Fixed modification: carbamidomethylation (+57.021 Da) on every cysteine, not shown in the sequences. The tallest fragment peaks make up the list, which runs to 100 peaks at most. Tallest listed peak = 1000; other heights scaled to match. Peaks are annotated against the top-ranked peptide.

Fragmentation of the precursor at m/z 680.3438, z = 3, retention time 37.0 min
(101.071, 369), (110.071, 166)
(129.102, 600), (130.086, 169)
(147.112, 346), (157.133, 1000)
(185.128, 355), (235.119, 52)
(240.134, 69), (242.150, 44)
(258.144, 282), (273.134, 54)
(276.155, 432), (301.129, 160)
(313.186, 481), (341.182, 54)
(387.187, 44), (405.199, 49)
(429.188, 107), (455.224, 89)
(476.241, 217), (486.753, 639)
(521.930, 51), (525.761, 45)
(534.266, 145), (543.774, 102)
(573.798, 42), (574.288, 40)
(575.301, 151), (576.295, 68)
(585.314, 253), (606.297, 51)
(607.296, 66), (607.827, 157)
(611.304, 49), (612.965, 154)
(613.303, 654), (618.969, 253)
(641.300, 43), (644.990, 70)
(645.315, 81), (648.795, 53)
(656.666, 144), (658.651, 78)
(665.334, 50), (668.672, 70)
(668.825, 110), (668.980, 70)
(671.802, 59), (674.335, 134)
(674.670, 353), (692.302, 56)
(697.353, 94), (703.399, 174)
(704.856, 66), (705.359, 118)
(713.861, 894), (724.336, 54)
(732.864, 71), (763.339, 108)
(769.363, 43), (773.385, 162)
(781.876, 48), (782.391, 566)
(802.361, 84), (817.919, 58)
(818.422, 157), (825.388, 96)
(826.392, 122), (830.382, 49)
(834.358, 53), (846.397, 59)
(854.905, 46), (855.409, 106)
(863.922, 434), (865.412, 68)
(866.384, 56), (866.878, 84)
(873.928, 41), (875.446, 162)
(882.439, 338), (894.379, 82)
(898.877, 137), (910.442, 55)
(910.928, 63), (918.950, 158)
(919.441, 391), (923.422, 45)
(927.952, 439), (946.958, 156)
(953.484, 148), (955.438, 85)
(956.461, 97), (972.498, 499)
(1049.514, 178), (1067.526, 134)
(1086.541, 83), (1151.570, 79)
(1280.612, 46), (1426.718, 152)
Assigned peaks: 147.112 -> y(1) +K | 276.155 -> y(2) +E | 405.199 -> y(3) +E | 575.301 -> y(5) +VA | 703.399 -> y(6) +K | 818.422 -> y(7) +D | 875.446 -> y(8) +G | 972.498 -> y(9) +P | 486.753 -> y(9) 2+ | 1086.541 -> y(10) +N | 543.774 -> y(10) 2+ | 607.827 -> y(11) 2+ +K | 665.334 -> y(12) 2+ +D | 1426.718 -> y(13) +P | 713.861 -> y(13) 2+ | 863.922 -> y(15) 2+ +YH | 927.952 -> y(16) 2+ +Q | 618.969 -> y(16) 3+ | 656.666 -> y(17) 3+ +I | 185.128 -> b(2) +AI | 313.186 -> b(3) +Q | 613.303 -> b(5) +YH | 825.388 -> b(7) +PD | 953.484 -> b(8) +K | 1067.526 -> b(9) +N | 534.266 -> b(9) 2+ | 611.304 -> b(11) 2+ +PG | 732.864 -> b(13) 2+ +DK | 782.391 -> b(14) 2+ +V | 817.919 -> b(15) 2+ +A | 882.439 -> b(16) 2+ +E | 946.958 -> b(17) 2+ +E | 129.102 -> y(1)-H2O | 130.086 -> y(1)-NH3 | 258.144 -> y(2)-H2O | 387.187 -> y(3)-H2O | 704.856 -> y(13)-H2O 2+ | 855.409 -> y(15)-NH3 2+ | 918.950 -> y(16)-H2O 2+ | 919.441 -> y(16)-NH3 2+ | 1049.514 -> b(9)-H2O | 773.385 -> b(14)-H2O 2+ | 873.928 -> b(16)-NH3 2+ | 157.133 -> a(2) | 585.314 -> a(5) | 674.335 -> p-H2O 3+ | 674.670 -> p-NH3 3+ | 235.119 -> internal-HP | 242.150 -> internal-IQ | 273.134 -> internal-YH-CO | 301.129 -> internal-YH | 341.182 -> internal-PDK | 429.188 -> internal-QYH | 455.224 -> internal-PDKN | 101.071 -> Imm-Q | 110.071 -> Imm-H
Best hit: AIQYHPDKNPGDKVAEEK
Match probability: 99%
Modifications: none
Elemental formula: C89H139N25O30
Precursor error: -1.2 ppm
Intensity explained: 81%
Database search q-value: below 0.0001
Protein's organism: Bacteroides intestinalis
Observed mass: 2038.010 Da
Residues whose order the peaks leave open: Y4-H5

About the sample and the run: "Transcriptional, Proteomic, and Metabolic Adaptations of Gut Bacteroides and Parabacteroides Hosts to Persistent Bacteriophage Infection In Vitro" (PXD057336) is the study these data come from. The proteins had been digested by trypsin. The fragmentation method was HCD, and the measurements were made on Orbitrap Exploris 480.